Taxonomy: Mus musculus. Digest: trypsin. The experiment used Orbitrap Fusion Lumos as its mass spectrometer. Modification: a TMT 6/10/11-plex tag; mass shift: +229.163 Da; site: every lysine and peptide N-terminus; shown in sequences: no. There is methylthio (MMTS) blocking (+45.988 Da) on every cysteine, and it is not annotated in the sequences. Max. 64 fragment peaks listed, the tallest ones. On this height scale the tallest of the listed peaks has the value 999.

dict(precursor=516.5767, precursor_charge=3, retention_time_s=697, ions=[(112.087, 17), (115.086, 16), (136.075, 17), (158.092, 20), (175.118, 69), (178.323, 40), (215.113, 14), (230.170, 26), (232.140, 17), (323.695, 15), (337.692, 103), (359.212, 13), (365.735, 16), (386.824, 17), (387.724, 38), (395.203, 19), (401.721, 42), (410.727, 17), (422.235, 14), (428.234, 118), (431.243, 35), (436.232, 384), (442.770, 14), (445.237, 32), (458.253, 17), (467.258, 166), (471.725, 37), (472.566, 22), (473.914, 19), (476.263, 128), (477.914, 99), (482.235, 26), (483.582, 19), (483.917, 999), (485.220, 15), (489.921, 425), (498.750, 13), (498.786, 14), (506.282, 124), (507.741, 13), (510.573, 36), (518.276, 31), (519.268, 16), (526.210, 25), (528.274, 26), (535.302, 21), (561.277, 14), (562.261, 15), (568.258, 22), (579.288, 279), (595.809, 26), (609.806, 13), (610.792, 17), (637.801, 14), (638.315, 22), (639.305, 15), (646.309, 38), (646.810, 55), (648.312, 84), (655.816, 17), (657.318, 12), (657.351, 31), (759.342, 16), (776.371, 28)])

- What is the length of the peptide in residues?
  Residues: 12.

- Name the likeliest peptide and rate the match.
  GSGSRQS(ph)PSYGR (very strong, 99%)

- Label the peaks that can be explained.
  112.087 → Imm-R-NH3
136.075 → Imm-Y
158.092 → y1-NH3
175.118 → y1
215.113 → y2-NH3
230.170 → tag ion
232.140 → y2
337.692 → b5(2+)
395.203 → y3
401.721 → b6(2+)
431.243 → b3
436.232 → b7-H3PO4(2+)
482.235 → y4
483.917 → prec-H3PO4(3+)
485.220 → b7(2+)
510.573 → prec-H2O(3+)
518.276 → b4
528.274 → b9-H3PO4(2+)
561.277 → y5-H2O
562.261 → y5-NH3
568.258 → b9-H2O(2+)
579.288 → y5
609.806 → b10-H3PO4(2+)
638.315 → b11-H3PO4(2+)
648.312 → y6-H3PO4
657.351 → b5-NH3
776.371 → y7-H3PO4

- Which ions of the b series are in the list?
  b3, b4, b5, b6 and b7.

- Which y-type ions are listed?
  y1, y2, y3, y4 and y5.

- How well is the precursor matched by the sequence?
  Referenced to the computed m/z of 516.5770, the error is -0.6 ppm.

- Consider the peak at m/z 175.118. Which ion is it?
  What appears at m/z 175.118 is y1, namely the last residue (R), charge 1+.